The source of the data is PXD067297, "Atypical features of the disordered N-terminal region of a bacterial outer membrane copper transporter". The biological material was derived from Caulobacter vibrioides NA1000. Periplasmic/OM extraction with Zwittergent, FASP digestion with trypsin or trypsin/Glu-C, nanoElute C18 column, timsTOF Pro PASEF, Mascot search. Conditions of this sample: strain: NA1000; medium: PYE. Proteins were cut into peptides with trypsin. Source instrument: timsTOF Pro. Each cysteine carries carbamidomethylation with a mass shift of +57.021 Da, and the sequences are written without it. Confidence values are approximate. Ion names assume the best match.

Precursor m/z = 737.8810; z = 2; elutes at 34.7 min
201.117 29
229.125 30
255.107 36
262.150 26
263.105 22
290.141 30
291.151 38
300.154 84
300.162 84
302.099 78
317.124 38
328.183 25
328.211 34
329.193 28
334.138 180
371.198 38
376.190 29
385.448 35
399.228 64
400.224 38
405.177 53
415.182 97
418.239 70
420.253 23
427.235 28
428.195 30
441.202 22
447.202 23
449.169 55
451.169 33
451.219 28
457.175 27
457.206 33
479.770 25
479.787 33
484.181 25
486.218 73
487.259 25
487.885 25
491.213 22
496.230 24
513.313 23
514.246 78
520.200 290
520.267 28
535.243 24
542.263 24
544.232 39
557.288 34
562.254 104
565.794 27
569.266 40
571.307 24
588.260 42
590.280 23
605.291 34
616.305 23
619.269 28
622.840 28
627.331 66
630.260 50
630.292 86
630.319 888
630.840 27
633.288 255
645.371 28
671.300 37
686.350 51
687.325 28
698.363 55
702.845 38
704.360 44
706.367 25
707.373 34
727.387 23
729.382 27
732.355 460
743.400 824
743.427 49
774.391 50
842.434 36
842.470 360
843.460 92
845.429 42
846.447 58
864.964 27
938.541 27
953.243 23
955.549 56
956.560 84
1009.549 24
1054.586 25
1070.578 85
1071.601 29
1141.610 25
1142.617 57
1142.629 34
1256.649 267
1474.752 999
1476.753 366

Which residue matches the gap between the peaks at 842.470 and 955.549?
The spacing of 113.079 matches leucine or isoleucine (L/I), whose residue mass is 113.084.

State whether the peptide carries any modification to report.
No, none.

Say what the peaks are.
290.141 → y2 +DR
418.239 → y3 +K
630.319 → y5 +PD
743.400 → y6 +I
842.470 → y7 +V
955.549 → y8 +L
1070.578 → y9 +D
1141.610 → y10 +A
571.307 → y10^2
1256.649 → y11 +D
334.138 → b3 +AFD
405.177 → b4 +A
520.200 → b5 +D
633.288 → b6 +L
732.355 → b7 +V
845.429 → b8 +I
400.224 → y3-18
938.541 → y8-17
605.291 → a6
704.360 → a7
1474.752 → parent
300.154 → int. ADL
302.099 → int. DAD
328.183 → int. DLV
415.182 → int. DADL

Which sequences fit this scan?
1. AFDADLVIPDKDR: 0.99

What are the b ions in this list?
b3, b4, b5, b6, b7 and b8.

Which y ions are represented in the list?
y2, y3, y5, y6, y7, y8, y9, y10 and y11.

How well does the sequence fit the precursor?
Taking 737.8805 as the calculated m/z, the error equals +0.7 ppm.

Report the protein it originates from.
UvrABC system protein A (uvrA, A0A0H3CB72), residues 296 to 308.